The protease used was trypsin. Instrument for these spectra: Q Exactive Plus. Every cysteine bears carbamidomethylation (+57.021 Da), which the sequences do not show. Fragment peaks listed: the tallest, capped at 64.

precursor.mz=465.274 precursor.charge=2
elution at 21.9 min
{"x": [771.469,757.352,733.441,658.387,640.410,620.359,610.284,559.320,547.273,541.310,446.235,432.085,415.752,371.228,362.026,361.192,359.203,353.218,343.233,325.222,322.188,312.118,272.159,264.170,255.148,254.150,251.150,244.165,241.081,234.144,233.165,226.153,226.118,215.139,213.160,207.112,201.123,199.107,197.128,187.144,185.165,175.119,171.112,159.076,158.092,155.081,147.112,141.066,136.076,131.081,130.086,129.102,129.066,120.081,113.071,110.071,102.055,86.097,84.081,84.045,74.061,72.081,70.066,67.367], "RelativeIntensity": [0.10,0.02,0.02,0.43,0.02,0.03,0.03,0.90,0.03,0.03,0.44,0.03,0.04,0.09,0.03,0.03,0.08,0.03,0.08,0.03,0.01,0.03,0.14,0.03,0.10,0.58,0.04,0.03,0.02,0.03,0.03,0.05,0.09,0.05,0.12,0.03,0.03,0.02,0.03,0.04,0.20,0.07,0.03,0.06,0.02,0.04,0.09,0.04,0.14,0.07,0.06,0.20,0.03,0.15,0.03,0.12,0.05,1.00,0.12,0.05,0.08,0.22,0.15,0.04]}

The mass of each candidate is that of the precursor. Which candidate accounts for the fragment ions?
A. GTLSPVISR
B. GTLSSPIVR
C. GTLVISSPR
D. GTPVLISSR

Result: C, GTLVISSPR. Matched b and y ion counts: 5 for A, 5 for B, 8 for C and 3 for D.

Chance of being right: 99%
Fragment assignments: 70.066: immonium P; 72.081: immonium V; 74.061: immonium T; 86.097: immonium L/I; 131.081: a2; 141.066: b2-18; 158.092: y1-17; 159.076: b2; 175.119: y1; 185.165: internal LV-28; 187.144: internal TL-28; 197.128: internal TL-18; 201.123: internal IS; 213.160: internal LV; 215.139: internal TL; 244.165: a3; 254.150: b3-18; 255.148: y2-17; 272.159: b3; 343.233: a4; 353.218: b4-18; 359.203: y3; 371.228: b4; 446.235: y4; 541.310: y5-18; 559.320: y5; 771.469: y7